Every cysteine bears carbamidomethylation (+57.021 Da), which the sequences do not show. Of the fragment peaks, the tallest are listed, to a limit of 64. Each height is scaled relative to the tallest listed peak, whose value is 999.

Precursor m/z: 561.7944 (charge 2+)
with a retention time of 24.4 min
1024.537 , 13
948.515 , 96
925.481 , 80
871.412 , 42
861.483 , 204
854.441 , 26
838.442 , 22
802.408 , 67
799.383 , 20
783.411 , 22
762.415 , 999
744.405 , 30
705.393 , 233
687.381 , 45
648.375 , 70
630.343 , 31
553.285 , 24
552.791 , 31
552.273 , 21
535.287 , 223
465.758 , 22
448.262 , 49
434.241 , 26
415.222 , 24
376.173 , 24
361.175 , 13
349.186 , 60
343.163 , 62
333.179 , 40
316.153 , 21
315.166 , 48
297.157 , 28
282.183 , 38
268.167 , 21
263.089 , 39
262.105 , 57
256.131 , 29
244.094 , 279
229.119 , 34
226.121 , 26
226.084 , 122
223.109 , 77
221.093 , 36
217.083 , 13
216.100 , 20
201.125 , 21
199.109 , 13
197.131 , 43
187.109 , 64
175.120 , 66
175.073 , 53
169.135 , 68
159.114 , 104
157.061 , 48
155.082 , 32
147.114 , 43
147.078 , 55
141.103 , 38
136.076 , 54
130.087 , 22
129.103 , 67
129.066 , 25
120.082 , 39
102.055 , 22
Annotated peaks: 147.078 = a2, 157.061 = b2-18, 159.114 = int SV-28, 175.073 = b2, 175.120 = y1, 187.109 = int SV, 201.125 = int LS, 244.094 = b3-18, 262.105 = b3, 315.166 = int GGLS, 333.179 = a4, 343.163 = b4-18, 349.186 = y3, 361.175 = b4, 465.758 = y10-18^2, 535.287 = y5, 552.791 = prec-18^2, 553.285 = prec-17^2, 648.375 = y6, 687.381 = y7-18, 705.393 = y7, 744.405 = y8-18, 762.415 = y8, 861.483 = y9, 948.515 = y10
Call: SSSVGGLSVSSR, 0.99
Modified residues: none
Elemental formula: C44H79N15O19
Theoretical neutral mass: 1121.5677 Da
Matched intensity: 67%
Cleavage: one end was not made by the enzyme

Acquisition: Recorded for this sample: run type: standard; material: synthetic tryptic peptide pool. The instrument was Orbitrap Fusion ETD, and the fragmentation method was HCD. The peptides are synthetic standards.